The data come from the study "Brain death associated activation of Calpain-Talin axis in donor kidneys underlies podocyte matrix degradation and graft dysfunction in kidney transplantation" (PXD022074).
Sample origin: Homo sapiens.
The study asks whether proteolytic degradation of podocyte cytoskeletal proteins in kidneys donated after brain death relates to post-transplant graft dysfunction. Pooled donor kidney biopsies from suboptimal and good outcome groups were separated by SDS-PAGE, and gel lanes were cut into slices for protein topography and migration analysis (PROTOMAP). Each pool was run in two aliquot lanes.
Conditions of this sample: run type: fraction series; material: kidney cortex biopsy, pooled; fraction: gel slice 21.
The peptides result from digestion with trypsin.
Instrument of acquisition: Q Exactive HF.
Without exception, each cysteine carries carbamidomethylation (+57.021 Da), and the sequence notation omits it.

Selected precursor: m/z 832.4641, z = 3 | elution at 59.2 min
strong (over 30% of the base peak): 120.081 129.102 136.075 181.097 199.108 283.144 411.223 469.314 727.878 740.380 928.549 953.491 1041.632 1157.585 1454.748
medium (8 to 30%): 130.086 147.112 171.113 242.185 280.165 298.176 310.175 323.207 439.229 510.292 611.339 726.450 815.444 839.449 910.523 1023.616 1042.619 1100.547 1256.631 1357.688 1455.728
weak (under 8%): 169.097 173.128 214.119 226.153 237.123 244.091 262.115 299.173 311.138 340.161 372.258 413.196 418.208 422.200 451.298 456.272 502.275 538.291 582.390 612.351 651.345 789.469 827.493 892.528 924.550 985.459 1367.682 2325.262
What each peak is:
- 147.112: y1 +K
- 310.175: y2 +Y
- 411.223: y3 +T
- 510.292: y4 +V
- 611.339: y5 +T
- 740.380: y6 +E
- 839.449: y7 +V
- 953.491: y8 +N
- 1157.585: y10 +GF
- 1357.688: y12 +TV
- 1454.748: y13 +P
- 727.878: y13 2+
- 242.185: b2 +LK
- 726.450: b7
- 827.493: b8 +T
- 928.549: b9 +T
- 1041.632: b10 +I
- 129.102: y1-H2O
- 130.086: y1-NH3
- 1023.616: b10-H2O
- 171.113: LG internal
- 181.097: PT-H2O internal
- 199.108: PT internal
- 214.119: NV internal
- 280.165: PTV-H2O internal
- 298.176: PTV internal
- 299.173: LGQ internal
- 418.208: VGFN internal
- 120.081: imm F
- 136.075: imm Y
Plausible peptides:
1. LKLGQSVTTIPTVGFNVETVTYK [99%]
PTMs: none
Formula: C114H187N27O35
Share of listed intensity explained: 66%
Organism: Homo sapiens
Order not fixed by the main ion series: L1-K2, L3-V7, T12-V13, G14-F15